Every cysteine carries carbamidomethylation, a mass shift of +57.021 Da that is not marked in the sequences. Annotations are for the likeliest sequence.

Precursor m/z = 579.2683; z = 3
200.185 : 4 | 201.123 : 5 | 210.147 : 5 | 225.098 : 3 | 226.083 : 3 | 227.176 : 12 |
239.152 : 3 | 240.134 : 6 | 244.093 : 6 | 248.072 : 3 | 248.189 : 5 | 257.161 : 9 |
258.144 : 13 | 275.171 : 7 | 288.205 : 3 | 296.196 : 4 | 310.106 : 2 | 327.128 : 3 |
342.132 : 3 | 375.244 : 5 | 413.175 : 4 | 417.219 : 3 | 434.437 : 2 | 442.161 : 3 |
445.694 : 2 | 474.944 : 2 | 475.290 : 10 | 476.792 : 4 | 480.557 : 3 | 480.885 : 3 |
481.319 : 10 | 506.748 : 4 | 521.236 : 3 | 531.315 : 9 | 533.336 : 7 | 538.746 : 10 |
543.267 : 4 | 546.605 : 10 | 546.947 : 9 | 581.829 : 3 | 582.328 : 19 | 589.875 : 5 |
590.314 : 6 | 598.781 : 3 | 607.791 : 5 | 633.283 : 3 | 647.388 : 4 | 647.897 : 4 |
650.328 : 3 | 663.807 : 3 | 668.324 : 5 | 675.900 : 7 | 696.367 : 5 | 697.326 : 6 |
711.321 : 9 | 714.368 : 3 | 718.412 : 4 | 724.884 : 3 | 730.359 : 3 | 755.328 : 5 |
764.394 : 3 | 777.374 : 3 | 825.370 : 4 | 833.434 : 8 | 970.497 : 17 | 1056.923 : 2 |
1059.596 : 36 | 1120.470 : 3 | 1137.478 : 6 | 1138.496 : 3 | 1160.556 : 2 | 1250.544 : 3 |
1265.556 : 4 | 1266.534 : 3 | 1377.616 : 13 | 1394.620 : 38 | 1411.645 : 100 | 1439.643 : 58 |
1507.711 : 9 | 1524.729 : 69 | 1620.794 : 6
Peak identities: 275.171 -> y2 +QK, 475.290 -> y4 +TV, 590.314 -> y5 +D, 718.412 -> y6 +K, 833.434 -> y7 +D, 417.219 -> y7^2, 970.497 -> y8 +H, 543.267 -> y9^2 +D, 607.791 -> y10^2 +E, 755.328 -> y12^2 +S[Phospho]Q, 227.176 -> b2 +LL, 257.161 -> y2-H2O, 258.144 -> y2-NH3, 598.781 -> y10-H2O^2, 1411.645 -> y12-H3PO4, 1524.729 -> y13-H3PO4, 296.196 -> b3-H3PO4, 668.324 -> b6-H3PO4, 546.605 -> precursor-H3PO4^3, 201.123 -> TV internal
Candidates:
1) LLS[Phospho]QEDHDKDTVQK, probability 99%
Theoretical neutral mass: 1734.7826 Da; Precursor error: +0.3 ppm; Explained intensity: 42%; Bond coverage: 9 of 13; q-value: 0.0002; Protein's organism: Homo sapiens; Residues whose order the peaks leave open: S3-Q4, T11-V12, Q13-K14

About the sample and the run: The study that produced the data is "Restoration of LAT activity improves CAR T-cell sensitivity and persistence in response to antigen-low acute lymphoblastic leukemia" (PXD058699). Sample: Homo sapiens. Protease used: trypsin. Spectra from Q Exactive HF-X. Processing: isotope clusters collapsed and converted to charge 1; other peaks left as measured.